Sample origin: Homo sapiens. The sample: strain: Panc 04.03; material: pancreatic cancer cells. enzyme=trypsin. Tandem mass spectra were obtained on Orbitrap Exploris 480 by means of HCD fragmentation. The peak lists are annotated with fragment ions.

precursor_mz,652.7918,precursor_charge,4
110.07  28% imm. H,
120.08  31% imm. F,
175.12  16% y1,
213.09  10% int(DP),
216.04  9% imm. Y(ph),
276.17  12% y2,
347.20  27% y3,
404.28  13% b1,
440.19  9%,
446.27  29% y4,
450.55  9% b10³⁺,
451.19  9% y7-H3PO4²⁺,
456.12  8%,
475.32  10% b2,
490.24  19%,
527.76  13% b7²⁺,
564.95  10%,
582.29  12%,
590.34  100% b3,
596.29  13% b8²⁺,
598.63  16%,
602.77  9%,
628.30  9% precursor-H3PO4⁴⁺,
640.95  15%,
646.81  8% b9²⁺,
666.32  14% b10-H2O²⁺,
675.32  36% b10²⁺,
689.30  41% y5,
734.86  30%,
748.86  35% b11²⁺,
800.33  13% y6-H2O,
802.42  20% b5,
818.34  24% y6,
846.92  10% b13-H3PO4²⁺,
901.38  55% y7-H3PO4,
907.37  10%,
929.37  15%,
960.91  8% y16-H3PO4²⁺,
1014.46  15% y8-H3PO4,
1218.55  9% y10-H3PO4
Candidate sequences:
1) (tmtpro)-VADPDHDHTGFLT(ph)EY(ph)VATR (secure)
Mods: a TMTpro tag on the N-terminus, phosphorylation on T13 and phosphorylation on Y15; Chemical formula: C102[13C]7H165N27[15N]2O41P2; Precursor error: +0.5 ppm; Cleavages seen: 15 of 18; Protein: Mitogen-activated protein kinase 1 (MAPK1, P28482); Position in protein: 173-191; Protein's organism: Homo sapiens